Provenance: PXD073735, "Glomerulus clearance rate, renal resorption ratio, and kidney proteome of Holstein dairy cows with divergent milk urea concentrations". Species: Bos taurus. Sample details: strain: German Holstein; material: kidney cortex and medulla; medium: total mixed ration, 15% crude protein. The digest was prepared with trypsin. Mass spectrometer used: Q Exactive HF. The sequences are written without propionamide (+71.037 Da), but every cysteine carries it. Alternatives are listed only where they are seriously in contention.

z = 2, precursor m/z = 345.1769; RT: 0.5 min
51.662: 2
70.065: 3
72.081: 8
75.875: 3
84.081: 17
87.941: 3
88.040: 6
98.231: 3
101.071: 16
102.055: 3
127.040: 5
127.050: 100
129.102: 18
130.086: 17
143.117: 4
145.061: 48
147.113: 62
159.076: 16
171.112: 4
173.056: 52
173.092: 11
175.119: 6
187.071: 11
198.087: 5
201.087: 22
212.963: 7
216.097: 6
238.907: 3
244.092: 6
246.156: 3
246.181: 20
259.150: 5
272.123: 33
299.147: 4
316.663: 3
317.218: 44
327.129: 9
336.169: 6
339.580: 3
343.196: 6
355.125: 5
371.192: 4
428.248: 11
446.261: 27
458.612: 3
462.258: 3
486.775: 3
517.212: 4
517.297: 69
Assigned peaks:
  72.081 imm(V)
  84.081 imm(K-NH3)
  88.040 imm(D)
  102.055 imm(E)
  129.102 y1-H2O
  130.086 y1-NH3
  143.117 internal AV-CO
  145.061 a2
  147.113 y1
  159.076 internal DA-CO
  171.112 internal AV
  173.056 b2
  173.092 internal AE-CO
  187.071 internal DA
  201.087 internal AE
  216.097 a3
  244.092 b3
  246.181 y2
  259.150 y5++
  272.123 internal AEA
  316.663 y6++
  317.218 y3
  336.169 prec-H2O++
  355.125 b4-H2O
  371.192 internal AEAV
  428.248 y4-H2O
  446.261 y4
  517.297 y5
Rank 1: GDAEAVK - confident
Mods: none
Mass error: +0.1 ppm
Matched intensity: 73%
Bond coverage: 6 of 6
Protein: Legumain (LGMN, Q95M12)
Neutral mass: 688.339 Da